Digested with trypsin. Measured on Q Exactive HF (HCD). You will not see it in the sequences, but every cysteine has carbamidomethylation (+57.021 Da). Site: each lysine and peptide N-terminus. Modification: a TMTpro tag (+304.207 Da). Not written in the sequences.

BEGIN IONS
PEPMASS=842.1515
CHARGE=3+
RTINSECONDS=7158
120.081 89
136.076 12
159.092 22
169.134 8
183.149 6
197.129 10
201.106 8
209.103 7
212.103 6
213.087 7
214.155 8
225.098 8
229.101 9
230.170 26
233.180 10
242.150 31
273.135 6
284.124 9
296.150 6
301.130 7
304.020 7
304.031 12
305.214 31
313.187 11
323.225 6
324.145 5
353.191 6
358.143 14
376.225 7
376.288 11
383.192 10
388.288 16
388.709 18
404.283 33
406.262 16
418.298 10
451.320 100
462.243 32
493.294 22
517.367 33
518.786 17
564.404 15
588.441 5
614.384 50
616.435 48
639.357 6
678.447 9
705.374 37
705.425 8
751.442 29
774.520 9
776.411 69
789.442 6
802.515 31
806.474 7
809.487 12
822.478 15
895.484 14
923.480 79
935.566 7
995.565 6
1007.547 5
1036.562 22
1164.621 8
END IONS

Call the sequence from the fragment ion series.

The neutral mass calculated from the precursor m/z 842.1515 and charge 3+ is 2523.433 Da.

Reading the y ions from the C-terminus, with water plus a proton (19.018) as the start:
y1 451.320: +432.302 = K(+304.21)
y2 614.384: +163.064 = Y
y3 751.442: +137.058 = H
y4 822.478: +71.036 = A
y5 935.566: +113.088 = L/I
Step from the last y ion to MH+: 1588.87 = a stretch that the mass alone does not identify

The b ions, taken from the N-terminus, build up from a proton (1.007):
b1 406.262: +405.255 = T with the terminal +304.21
b2 493.294: +87.032 = S
b4 705.374: +212.080 = tentatively D + P, order unknown
b5 776.411: +71.037 = A
b6 923.480: +147.069 = F
b7 1036.562: +113.082 = L/I
b8 1164.621: +128.059 = Q

Between the cleavages of b 1164.621 and y 935.566, by the precursor mass: 425.26 = a stretch that the mass alone does not identify

Together the steps give TS<gap 212.080>AFLQ<gap 425.26>LAHYK, with each open stretch written as its mass. L is written for L/I.

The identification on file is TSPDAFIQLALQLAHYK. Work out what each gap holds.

PD accounts for the 212.080 gap (calc. 212.080).
LALQ accounts for the 425.26 gap (calc. 425.264).
The whole peptide comes to 2523.435 Da, against 2523.433 measured.

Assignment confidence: 99%
Ion assignments: immonium F (120.081), immonium Y (136.076), internal AH (209.103), internal PD (213.087), internal IQ-CO (214.155), internal IQ (242.150), internal HY-CO (273.135), internal PDA (284.124), internal HY (301.130), cleaved tag (305.214), internal QLA (313.187), y(3)++ (376.225), b(1)+ (406.262), y(1)+ (451.320), b(2)+ (493.294), y(2)+ (614.384), b(4)+ (705.374), y(3)+ (751.442), b(5)+ (776.411), y(4)+ (822.478), a(6)+ (895.484), b(6)+ (923.480), y(5)+ (935.566), b(7)+ (1036.562), b(8)+ (1164.621)